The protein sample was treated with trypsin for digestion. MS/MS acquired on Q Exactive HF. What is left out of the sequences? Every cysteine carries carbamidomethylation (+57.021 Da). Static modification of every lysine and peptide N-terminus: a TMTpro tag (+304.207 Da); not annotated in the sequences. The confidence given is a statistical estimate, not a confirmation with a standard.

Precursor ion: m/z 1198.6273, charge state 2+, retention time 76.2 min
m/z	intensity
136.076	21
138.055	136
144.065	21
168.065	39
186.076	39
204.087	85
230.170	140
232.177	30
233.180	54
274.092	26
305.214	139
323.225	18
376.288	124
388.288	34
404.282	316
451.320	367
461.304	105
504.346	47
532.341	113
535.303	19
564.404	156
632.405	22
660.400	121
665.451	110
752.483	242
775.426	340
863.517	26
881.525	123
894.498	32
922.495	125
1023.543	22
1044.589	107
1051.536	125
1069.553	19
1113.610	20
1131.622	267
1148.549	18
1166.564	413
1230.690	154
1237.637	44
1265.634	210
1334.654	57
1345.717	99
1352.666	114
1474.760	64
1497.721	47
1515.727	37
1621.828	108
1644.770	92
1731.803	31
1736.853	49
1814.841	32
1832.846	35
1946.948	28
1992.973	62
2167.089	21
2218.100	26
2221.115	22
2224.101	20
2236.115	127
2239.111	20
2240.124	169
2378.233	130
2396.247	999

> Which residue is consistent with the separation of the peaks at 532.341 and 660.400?
Difference 128.059, in line with glutamine (Q) (residue mass 128.059).

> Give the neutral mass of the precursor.
2395.240 Da, from (m/z − 1.00728) × 2.

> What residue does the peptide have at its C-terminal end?
The residue is lysine (K).

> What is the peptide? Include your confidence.
* VGAQDFEDVSYESTLK | high, 99%

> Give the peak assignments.
Y immonium	136.076
intact tag	305.214
a1	376.288
b1	404.282
y1	451.320
b2	461.304
a3	504.346
b3	532.341
y2	564.404
a4	632.405
b4	660.400
y3	665.451
y4	752.483
b5	775.426
y5-18	863.517
y5	881.525
a6	894.498
b6	922.495
a7	1023.543
y6	1044.589
b7	1051.536
y7-18	1113.610
y7	1131.622
b8-18	1148.549
b8	1166.564
y8	1230.690
a9	1237.637
b9	1265.634
b10-18	1334.654
y9	1345.717
b10	1352.666
y10	1474.760
b11-18	1497.721
b11	1515.727
y11	1621.828
b12	1644.770
b13	1731.803
y12	1736.853
b14-18	1814.841
b14	1832.846
y15	1992.973
prec	2396.247